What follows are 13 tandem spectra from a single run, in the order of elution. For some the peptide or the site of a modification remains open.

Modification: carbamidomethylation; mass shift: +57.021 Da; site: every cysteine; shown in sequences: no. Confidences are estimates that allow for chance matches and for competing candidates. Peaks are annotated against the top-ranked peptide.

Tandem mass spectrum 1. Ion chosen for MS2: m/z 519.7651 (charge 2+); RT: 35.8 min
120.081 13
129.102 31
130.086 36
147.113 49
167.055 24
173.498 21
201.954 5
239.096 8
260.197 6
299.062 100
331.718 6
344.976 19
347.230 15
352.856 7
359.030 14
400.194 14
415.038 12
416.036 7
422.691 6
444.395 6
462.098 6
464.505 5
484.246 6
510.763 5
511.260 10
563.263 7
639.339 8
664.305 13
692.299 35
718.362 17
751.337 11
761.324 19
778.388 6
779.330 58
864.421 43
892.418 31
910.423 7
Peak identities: {"y1+": 147.11, "y2+": 260.20, "y3+": 347.23, "y5+": 639.34, "b3+": 400.19, "b4+": 563.26, "b5+": 692.30, "b6+": 779.33, "b7+": 892.42, "y1-H2O+": 129.10, "y1-NH3+": 130.09, "b6-H2O+": 761.32, "a5+": 664.31, "a6+": 751.34, "a7+": 864.42, "precursor-H2O++": 510.76}
Interpretation: [Formyl]-SQRYESLK
Probability correct: 0.85
Close rivals: anything else (prob. 0.15)
Mods: formylation on the N-terminus
Neutral mass: 1037.516 Da

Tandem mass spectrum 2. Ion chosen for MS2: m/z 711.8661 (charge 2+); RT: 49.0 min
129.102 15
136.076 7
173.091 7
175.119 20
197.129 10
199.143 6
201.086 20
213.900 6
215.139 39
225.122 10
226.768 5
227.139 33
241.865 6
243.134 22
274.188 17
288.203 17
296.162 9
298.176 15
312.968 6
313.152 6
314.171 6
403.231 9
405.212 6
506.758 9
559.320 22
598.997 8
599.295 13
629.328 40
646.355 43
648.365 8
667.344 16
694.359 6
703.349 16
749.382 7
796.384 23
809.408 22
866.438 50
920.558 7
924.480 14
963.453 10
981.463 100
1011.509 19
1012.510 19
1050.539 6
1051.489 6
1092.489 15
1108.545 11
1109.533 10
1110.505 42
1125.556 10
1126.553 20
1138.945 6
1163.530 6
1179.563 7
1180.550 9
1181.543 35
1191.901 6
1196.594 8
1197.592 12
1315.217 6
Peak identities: {"y1+": 175.12, "y2+": 288.20, "y5+": 667.34, "y6+": 796.38, "y7+": 924.48, "y8+": 1011.51, "y9+": 1125.56, "y10+": 1196.59, "b2+": 227.14, "b3+": 298.18, "y10-NH3+": 1179.56, "a2+": 199.14, "precursor-NH3++": 703.35, "imm. Y": 136.08, "y8+ iso1": 1012.51, "y10+ iso1": 1197.59}
Interpretation: [Formyl]-VVANSKESYELR
Probability correct: 0.85
Close rivals: anything else (prob. 0.15)
Mods: formylation on the N-terminus
Source protein: Large ribosomal subunit protein eL22 (Rpl22, P67984)
Organism: Mus musculus
Neutral mass: 1421.718 Da

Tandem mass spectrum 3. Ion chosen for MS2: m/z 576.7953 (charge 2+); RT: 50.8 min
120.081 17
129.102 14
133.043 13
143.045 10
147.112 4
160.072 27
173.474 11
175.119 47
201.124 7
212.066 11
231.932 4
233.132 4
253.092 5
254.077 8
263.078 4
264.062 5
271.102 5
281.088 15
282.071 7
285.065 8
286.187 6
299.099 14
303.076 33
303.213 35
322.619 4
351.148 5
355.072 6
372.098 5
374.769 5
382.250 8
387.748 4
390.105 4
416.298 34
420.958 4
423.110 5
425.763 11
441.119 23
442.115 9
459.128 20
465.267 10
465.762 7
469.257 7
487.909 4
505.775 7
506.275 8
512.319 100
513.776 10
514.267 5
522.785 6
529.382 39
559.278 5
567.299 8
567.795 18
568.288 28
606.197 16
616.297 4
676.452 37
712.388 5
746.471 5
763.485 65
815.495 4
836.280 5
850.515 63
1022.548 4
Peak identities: {"y1+": 175.12, "y2+": 303.21, "y3+": 416.30, "y4+": 529.38, "y5+": 676.45, "y6+": 763.49, "y6++": 382.25, "y7+": 850.52, "y7++": 425.76, "y8++": 505.78, "b1+": 143.05, "b2+": 303.08, "b3+": 390.11, "y2-NH3+": 286.19, "b2-H2O+": 285.07, "b3-H2O+": 372.10, "b4-H2O+": 459.13, "b5-H2O+": 606.20, "precursor-H2O++": 567.80, "precursor-NH3++": 568.29, "imm. F": 120.08, "imm. C(cam)": 133.04}
Interpretation: [Formyl]-NCSSFLIKR
Probability correct: 0.90
Mods: formylation on the N-terminus
Source protein: Large ribosomal subunit protein eL28 (Rpl28, P41105)
Organism: Mus musculus
Neutral mass: 1151.576 Da

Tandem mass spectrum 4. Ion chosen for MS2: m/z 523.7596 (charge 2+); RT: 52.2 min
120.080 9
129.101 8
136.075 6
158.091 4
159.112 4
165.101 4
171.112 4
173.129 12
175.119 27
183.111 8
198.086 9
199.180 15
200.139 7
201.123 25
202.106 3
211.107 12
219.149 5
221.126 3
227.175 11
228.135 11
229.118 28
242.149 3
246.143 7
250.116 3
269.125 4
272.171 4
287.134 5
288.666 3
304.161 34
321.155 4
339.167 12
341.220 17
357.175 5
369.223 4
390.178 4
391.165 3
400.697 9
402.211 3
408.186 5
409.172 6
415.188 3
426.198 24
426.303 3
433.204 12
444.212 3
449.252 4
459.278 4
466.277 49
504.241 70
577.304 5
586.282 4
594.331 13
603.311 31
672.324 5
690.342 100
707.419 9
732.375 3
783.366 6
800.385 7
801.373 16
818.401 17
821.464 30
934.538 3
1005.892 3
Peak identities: {"y1+": 175.12, "y2+": 304.16, "y3+": 433.20, "y4+": 504.24, "y5+": 603.31, "y6+": 690.34, "y7+": 818.40, "b2+": 229.12, "b3+": 357.18, "b4+": 444.21, "y1-NH3+": 158.09, "y2-NH3+": 287.13, "y5-NH3+": 586.28, "y7-H2O+": 800.39, "y7-NH3+": 801.37, "y7-H2O++": 400.70, "b2-H2O+": 211.11, "b3-H2O+": 339.17, "b4-H2O+": 426.20, "a2+": 201.12, "internal VA": 171.11, "internal LQ": 242.15}
Interpretation: [Formyl]-SLQSVAEER
Probability correct: 0.85
Close rivals: anything else (prob. 0.15)
Mods: formylation on the N-terminus
Source protein: Large ribosomal subunit protein eL15 (Rpl15, Q9CZM2)
Organism: Mus musculus
Neutral mass: 1045.505 Da

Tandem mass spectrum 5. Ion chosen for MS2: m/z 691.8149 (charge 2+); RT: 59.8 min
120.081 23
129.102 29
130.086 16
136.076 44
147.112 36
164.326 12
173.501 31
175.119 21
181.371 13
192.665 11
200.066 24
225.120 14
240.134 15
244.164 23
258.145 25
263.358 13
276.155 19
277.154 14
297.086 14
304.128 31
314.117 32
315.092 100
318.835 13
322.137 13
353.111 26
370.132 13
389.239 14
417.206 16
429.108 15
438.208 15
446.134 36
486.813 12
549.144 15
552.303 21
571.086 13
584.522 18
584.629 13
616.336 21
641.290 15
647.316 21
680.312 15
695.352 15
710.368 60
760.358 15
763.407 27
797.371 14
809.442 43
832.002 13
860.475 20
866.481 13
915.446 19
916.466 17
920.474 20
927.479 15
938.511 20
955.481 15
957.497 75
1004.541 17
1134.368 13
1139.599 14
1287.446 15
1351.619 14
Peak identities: {"y1+": 147.11, "y2+": 276.16, "y3+": 389.24, "y4+": 552.30, "y6+": 710.37, "y7+": 809.44, "b2+": 200.07, "b3+": 315.09, "b4+": 446.13, "y1-H2O+": 129.10, "y1-NH3+": 130.09, "y2-H2O+": 258.15, "y8-NH3+": 920.47, "b3-H2O+": 297.09, "b4-NH3+": 429.11, "internal GTY-H2O": 304.13, "internal GTY": 322.14, "imm. Y": 136.08}
Interpretation: [Formyl]-GNDMQVGTYIEK
Probability correct: 0.90
Mods: formylation on the N-terminus
Source protein: NADH-ubiquinone oxidoreductase 75 kDa subunit, mitochondrial (Ndufs1, Q91VD9)
Organism: Mus musculus
Neutral mass: 1381.615 Da

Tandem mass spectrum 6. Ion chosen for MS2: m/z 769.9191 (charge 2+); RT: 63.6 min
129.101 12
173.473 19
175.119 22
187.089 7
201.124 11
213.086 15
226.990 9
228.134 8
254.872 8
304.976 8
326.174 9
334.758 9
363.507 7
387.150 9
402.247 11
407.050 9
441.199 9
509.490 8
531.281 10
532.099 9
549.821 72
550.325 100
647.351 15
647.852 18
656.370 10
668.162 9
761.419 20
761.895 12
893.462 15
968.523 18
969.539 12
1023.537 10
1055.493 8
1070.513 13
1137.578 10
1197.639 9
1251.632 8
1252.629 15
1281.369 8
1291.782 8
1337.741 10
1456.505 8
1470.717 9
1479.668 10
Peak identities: {"y1+": 175.12, "y3+": 402.25, "y4+": 531.28, "y9++": 549.82, "b3+": 326.17, "b4+": 441.20, "b10+": 1137.58, "b11+": 1251.63, "y8-NH3+": 968.52, "y11-NH3++": 647.35, "a2+": 201.12, "precursor-NH3++": 761.42, "y11-NH3++ iso1": 647.85}
Interpretation: [Formyl]-SLPDLGLRQENIR
Probability correct: 0.60
Close rivals: anything else (prob. 0.40)
Neutral mass: 1537.824 Da

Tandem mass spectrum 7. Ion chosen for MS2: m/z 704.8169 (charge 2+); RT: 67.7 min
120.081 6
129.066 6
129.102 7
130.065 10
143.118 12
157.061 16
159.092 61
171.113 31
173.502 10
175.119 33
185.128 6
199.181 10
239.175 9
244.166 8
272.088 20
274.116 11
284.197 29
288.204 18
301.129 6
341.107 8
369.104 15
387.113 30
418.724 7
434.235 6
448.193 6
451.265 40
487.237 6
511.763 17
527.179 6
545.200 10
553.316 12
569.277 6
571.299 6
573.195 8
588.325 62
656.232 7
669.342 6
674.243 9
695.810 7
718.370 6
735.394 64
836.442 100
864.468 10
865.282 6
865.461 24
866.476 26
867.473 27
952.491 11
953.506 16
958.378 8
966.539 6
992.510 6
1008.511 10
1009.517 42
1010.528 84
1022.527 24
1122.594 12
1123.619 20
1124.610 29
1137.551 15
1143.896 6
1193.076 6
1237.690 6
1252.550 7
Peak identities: {"y1+": 175.12, "y2+": 288.20, "y3+": 451.27, "y4+": 588.33, "y5+": 735.39, "y6+": 836.44, "y6++": 418.72, "y7+": 1022.53, "y7++": 511.76, "y8+": 1137.55, "y8++": 569.28, "b1+": 157.06, "b2+": 272.09, "b3+": 387.11, "b4+": 573.20, "b5+": 674.24, "b7+": 958.38, "y3-NH3+": 434.24, "y4-NH3+": 571.30, "y5-NH3+": 718.37, "b3-H2O+": 369.10, "b5-H2O+": 656.23, "a1+": 129.07, "a4+": 545.20, "precursor-H2O++": 695.81, "internal HY": 301.13, "imm. F": 120.08, "imm. W": 159.09}
Interpretation: [Formyl]-QDDWTFHYLR
Probability correct: 0.90
Mods: formylation on the N-terminus
Source protein: NADH dehydrogenase [ubiquinone] 1 alpha subcomplex subunit 10, mitochondrial (Ndufa10, Q99LC3)
Organism: Mus musculus
Neutral mass: 1407.619 Da

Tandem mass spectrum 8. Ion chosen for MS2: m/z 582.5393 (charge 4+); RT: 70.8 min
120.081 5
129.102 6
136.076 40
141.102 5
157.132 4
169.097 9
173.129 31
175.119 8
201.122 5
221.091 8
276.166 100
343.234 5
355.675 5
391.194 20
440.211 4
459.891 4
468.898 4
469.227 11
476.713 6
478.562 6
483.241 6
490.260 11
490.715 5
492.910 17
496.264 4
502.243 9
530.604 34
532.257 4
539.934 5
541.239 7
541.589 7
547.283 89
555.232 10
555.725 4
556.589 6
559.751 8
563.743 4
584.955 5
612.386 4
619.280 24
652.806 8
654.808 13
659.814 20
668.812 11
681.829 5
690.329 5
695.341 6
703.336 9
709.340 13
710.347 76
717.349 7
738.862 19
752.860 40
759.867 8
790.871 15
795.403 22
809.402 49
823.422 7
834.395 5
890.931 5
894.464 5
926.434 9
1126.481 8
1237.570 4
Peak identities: {"y1+": 175.12, "y2+": 276.17, "y3+": 391.19, "y4+": 490.26, "y5+": 547.28, "y6+": 710.35, "y6++": 355.68, "y7+": 823.42, "y8+": 894.46, "y9++": 496.26, "b2+": 201.12, "b10++": 619.28, "b11++": 668.81, "b12++": 717.35, "b13++": 752.86, "b14++": 809.40, "b15++": 890.93, "b7-H2O+": 795.40, "b11-H2O++": 659.81, "a2+": 173.13, "internal PA-CO": 141.10, "internal PA": 169.10, "internal YG": 221.09, "imm. Y": 136.08}
Interpretation: SLGQWLQEEKVPAIYGVDTR plus a calcium ion in place of two protons (+37.947 Da), site not determined
Probability correct: 0.90
Source protein: Carbamoyl-phosphate synthase [ammonia], mitochondrial (Cps1, Q8C196)
Organism: Mus musculus
Neutral mass: 2326.128 Da

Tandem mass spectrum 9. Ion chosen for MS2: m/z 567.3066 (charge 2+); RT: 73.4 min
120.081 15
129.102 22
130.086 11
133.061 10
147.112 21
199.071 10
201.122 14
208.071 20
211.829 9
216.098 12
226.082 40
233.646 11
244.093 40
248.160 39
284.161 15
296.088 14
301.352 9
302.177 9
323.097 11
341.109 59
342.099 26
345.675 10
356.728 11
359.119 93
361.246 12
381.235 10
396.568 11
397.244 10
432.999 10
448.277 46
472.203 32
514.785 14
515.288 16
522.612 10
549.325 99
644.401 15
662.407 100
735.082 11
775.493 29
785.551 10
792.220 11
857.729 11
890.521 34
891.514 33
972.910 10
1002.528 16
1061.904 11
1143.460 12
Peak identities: {"y1+": 147.11, "y2+": 248.16, "y3+": 361.25, "y4+": 448.28, "y5+": 549.33, "y6+": 662.41, "y7+": 775.49, "y8+": 890.52, "b2+": 244.09, "b3+": 359.12, "b4+": 472.20, "y1-H2O+": 129.10, "y1-NH3+": 130.09, "y6-H2O+": 644.40, "b2-H2O+": 226.08, "b3-H2O+": 341.11, "a2+": 216.10, "internal SL": 201.12}
Interpretation: [Formyl]-SQDLLTSLTK
Probability correct: 0.90
Mods: formylation on the N-terminus
Source protein: Cytochrome P450 2F2 (Cyp2f2, P33267)
Organism: Mus musculus
Neutral mass: 1132.599 Da

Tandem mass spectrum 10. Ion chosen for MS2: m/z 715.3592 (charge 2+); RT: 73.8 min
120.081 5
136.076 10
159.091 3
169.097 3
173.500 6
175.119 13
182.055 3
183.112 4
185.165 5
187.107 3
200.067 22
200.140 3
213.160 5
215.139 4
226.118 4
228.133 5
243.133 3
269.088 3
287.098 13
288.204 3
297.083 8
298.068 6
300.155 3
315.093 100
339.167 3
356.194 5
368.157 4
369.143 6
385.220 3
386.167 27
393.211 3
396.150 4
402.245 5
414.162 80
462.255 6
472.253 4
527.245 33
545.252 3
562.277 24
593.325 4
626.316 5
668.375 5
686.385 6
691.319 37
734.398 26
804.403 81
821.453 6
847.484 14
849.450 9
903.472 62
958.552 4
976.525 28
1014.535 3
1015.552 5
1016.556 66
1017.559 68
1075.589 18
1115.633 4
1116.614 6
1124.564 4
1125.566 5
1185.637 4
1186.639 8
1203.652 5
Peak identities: {"y1+": 175.12, "y2+": 288.20, "y3+": 402.25, "y4+": 562.28, "y5+": 691.32, "y6+": 804.40, "y7+": 903.47, "y8+": 1016.56, "y9+": 1115.63, "b2+": 200.07, "b3+": 315.09, "b4+": 414.16, "b5+": 527.25, "b6+": 626.32, "y3-NH3+": 385.22, "y4-NH3+": 545.25, "b2-H2O+": 182.06, "b3-H2O+": 297.08, "b3-NH3+": 298.07, "b4-H2O+": 396.15, "a3+": 287.10, "a4+": 386.17, "internal VL-CO": 185.17, "internal NL-CO": 200.14, "internal VL": 213.16, "internal IE-CO": 215.14, "internal NL": 228.13, "internal IE": 243.13, "y8+ iso1": 1017.56}
Interpretation: [Formyl]-GNDVLVIECNLR
Probability correct: 0.85
Close rivals: anything else (prob. 0.15)
Mods: formylation on the N-terminus
Source protein: Carbamoyl-phosphate synthase [ammonia], mitochondrial (Cps1, Q8C196)
Organism: Mus musculus
Neutral mass: 1428.704 Da

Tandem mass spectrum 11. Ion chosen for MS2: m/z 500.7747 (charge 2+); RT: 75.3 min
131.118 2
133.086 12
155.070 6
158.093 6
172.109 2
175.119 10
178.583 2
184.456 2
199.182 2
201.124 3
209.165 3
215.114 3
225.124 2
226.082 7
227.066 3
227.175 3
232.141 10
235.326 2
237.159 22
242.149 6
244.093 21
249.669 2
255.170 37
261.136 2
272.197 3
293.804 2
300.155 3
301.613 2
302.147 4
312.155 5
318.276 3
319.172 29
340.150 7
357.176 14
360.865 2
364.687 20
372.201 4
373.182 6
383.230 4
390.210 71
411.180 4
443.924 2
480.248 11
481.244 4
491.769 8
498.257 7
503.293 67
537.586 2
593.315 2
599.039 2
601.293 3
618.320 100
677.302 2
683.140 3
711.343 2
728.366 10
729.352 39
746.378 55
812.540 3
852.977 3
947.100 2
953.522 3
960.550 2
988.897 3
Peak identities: {"y1+": 175.12, "y2+": 232.14, "y3+": 319.17, "y4+": 390.21, "y5+": 503.29, "y6+": 618.32, "y7+": 746.38, "b2+": 255.17, "b3+": 383.23, "b4+": 498.26, "y1-NH3+": 158.09, "y2-NH3+": 215.11, "y3-NH3+": 302.15, "y4-H2O+": 372.20, "y4-NH3+": 373.18, "y6-NH3+": 601.29, "y7-H2O+": 728.37, "y7-NH3+": 729.35, "y7-H2O++": 364.69, "b2-H2O+": 237.16, "b4-H2O+": 480.25, "a2+": 227.18, "precursor-H2O++": 491.77, "internal LQ": 242.15, "internal QD": 244.09, "internal DIA": 300.16, "internal LQD": 357.18}
Interpretation: [Formyl]-ILQDIASGR
Probability correct: 0.85
Close rivals: anything else (prob. 0.15)
Mods: formylation on the N-terminus
Source protein: NADH-ubiquinone oxidoreductase 75 kDa subunit, mitochondrial (Ndufs1, Q91VD9)
Organism: Mus musculus
Neutral mass: 999.535 Da

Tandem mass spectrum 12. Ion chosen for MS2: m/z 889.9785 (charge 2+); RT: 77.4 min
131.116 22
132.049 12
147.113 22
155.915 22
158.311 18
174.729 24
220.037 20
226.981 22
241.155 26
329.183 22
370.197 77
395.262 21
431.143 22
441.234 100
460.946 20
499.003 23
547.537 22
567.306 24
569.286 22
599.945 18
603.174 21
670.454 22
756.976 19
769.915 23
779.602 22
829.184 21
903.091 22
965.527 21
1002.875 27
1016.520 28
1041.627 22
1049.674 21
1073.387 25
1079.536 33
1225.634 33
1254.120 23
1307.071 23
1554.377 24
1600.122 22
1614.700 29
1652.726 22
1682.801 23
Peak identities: {"y1+": 147.11, "y10+": 1225.63, "y13++": 769.92, "b2+": 241.16, "b3+": 370.20, "b4+": 441.23}
Interpretation: [Formyl]-LVEALCAEHQINLIK
Probability correct: 0.40
Close rivals: anything else (prob. 0.60)
Neutral mass: 1777.942 Da

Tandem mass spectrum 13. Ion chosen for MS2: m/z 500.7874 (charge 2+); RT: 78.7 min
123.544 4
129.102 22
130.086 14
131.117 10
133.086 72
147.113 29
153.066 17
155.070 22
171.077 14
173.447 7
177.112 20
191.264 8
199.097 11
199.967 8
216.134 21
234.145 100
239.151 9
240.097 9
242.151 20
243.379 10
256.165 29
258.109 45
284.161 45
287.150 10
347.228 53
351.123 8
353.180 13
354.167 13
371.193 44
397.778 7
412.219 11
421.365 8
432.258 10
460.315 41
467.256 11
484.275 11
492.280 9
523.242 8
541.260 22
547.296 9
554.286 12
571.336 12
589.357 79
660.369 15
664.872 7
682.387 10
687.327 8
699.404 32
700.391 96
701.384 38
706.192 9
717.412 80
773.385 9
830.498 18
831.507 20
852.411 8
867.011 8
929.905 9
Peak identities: {"y1+": 147.11, "y2+": 234.15, "y3+": 347.23, "y4+": 460.32, "y5+": 589.36, "y6+": 717.41, "y7+": 830.50, "b2+": 171.08, "b3+": 284.16, "b4+": 412.22, "b5+": 541.26, "y1-H2O+": 129.10, "y1-NH3+": 130.09, "y2-H2O+": 216.13, "y6-H2O+": 699.40, "y6-NH3+": 700.39, "b2-H2O+": 153.07, "a3+": 256.17, "internal QE-H2O": 240.10, "internal LQ": 242.15, "internal QE": 258.11, "internal LQE-H2O": 353.18, "internal LQE": 371.19, "internal LQEL": 484.28}
Interpretation: [Formyl]-AALQELLSK
Probability correct: 0.90
Mods: formylation on the N-terminus
Source protein: Small ribosomal subunit protein eS25 (Rps25, P62852)
Organism: Mus musculus
Neutral mass: 999.560 Da

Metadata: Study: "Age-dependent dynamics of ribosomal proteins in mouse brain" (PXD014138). This one is from Mus musculus. The study examines how ribosomal protein composition changes with age in mouse brain tissues (cerebellum, hippocampus, cortex) compared with liver. Monosomes and polysomes were isolated at juvenile, young adult and mature adult ages and their proteins quantified by LC-MS/MS. Only one run is present, which appears to be a spectral library acquisition. Proteins were cut into peptides with trypsin. MS instrument: Orbitrap Fusion.